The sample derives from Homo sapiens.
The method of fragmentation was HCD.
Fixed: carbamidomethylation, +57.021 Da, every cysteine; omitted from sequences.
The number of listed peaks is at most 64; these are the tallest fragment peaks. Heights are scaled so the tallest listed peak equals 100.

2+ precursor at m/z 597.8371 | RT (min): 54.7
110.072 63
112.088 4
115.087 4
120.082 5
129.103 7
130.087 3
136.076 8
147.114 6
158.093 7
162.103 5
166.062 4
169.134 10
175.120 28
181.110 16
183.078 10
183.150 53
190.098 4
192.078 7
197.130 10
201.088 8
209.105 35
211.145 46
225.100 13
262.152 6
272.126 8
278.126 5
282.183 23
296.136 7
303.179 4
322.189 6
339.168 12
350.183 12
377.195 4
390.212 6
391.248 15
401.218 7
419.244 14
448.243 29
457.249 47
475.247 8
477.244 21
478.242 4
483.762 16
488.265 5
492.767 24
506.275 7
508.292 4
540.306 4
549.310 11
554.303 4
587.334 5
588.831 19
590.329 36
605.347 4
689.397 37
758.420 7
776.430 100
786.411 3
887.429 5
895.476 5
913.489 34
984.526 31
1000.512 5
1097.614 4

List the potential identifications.
PLAHSVLSSGAR
Confidence in the match: 0.99

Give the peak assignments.
H immonium 110.072, R-17 immonium 112.088, y1-17 158.093, y1 175.120, int AH-28 181.110, a2 183.150, int AH 209.105, b2 211.145, int HS 225.100, int AHS-18 278.126, b3 282.183, int AHS 296.136, y3 303.179, int LAH 322.189, y4 390.212, a4 391.248, b4 419.244, y9-18^2 448.243, y9^2 457.249, y5 477.244, y10-18^2 483.762, b5-18 488.265, y10^2 492.767, b5 506.275, y11-18^2 540.306, y11^2 549.310, b6-18 587.334, prec-18^2 588.831, y6 590.329, b6 605.347, y7 689.397, y8-18 758.420, y8 776.430, y9-18 895.476, y9 913.489, y10 984.526, y11 1097.614

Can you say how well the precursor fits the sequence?
With a calculated m/z of 597.8331, the error comes to +6.7 ppm.

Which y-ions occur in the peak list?
y1, y3, y4, y5, y6, y7, y8, y9, y10 and y11.

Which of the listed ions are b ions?
b2, b3, b4, b5 and b6.